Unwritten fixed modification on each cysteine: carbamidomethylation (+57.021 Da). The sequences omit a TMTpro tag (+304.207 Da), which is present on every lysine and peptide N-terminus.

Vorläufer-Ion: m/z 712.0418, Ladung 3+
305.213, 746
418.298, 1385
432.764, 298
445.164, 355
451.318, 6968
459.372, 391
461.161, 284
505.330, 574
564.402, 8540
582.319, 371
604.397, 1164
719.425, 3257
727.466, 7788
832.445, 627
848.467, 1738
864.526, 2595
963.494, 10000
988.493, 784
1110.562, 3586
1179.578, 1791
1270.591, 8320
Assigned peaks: 305.213 -> intact tag, 418.298 -> b1, 432.764 -> y4++, 445.164 -> int. FCH, 451.318 -> y1, 461.161 -> int. CHY, 505.330 -> b2, 564.402 -> y2, 604.397 -> b3, 719.425 -> b4, 727.466 -> y3, 848.467 -> b5, 864.526 -> y4, 963.494 -> b6, 1110.562 -> b7, 1270.591 -> b8
Best candidate: LSVDEDFCHYLK 99%
Theoretical neutral mass: 2133.1062 Da
Mass error: -1.2 ppm
Intensity explained: 94%
From protein: Transmembrane protein 87B (TMEM87B, Q96K49)
Position in protein: 114-125
Neutral mass: 2133.104 Da

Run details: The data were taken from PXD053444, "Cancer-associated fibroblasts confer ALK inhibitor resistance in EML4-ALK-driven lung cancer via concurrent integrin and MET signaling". Sampled organism(s): Homo sapiens. Sample details: run type: fraction series; extract: whole proteome (no phospho-enrichment); tmt channels: vehicle (DMSO) or ALK inhibitor (AL1), monoculture or coculture with fibroblasts, 4 replicates each; fraction: 15. Peptides were produced with trypsin as the protease. Measurements were performed with Q Exactive as the instrument.